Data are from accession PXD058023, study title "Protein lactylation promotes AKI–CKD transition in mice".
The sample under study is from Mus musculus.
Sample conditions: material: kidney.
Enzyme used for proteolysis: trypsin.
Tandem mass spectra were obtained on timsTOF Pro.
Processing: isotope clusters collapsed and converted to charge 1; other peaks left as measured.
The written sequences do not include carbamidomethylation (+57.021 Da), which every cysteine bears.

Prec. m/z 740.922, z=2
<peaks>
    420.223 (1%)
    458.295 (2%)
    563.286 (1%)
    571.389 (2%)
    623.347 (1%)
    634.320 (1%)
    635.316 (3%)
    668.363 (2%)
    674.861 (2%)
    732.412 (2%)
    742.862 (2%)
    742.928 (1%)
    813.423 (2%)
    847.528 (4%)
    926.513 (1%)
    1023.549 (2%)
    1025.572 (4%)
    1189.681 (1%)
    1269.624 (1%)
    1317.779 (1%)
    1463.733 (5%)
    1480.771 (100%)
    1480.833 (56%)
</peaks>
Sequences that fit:
#1 YKQDVYLLPK(hib)K (prob. 25%)
#2 YKQDVYLLPKK(hib) (prob. 15%)
The doubt is over which residue is modified.
What each peak is, taking the likeliest candidate: p 1480.83, y_6 847.53, p-NH3^2+ 732.41, y_3 458.30, b_8 1023.55, b_3 420.22, b_5 634.32, y_9 1189.68, y_10 1317.78